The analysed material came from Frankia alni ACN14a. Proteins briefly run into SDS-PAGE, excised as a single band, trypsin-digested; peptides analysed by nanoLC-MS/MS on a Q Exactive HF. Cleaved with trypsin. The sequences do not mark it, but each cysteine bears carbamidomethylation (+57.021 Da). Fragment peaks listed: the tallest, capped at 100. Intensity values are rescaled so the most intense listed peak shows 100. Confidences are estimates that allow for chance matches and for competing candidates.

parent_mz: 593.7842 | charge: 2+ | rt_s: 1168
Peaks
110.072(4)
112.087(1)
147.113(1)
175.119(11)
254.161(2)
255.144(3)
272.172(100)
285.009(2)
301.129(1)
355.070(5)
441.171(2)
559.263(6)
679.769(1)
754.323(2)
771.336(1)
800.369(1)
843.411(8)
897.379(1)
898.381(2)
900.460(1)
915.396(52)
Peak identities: {"175.12": "y1 +R", "272.17": "y2 +P", "800.37": "b7", "915.40": "b8 +D", "254.16": "y2-18", "255.14": "y2-17", "897.38": "b8-18", "898.38": "b8-17", "559.26": "int. DTWR", "771.34": "int. PDTWRD", "112.09": "Imm-R-17"}
Matches:
1) GSPDTWRDPR 90%
Modified residues: none; Monoisotopic mass: 1185.5527 Da; Precursor mass error: +1.0 ppm; Explained intensity: 87%; From protein: Catalase (katA, Q0RKZ4); Measured neutral mass: 1185.554 Da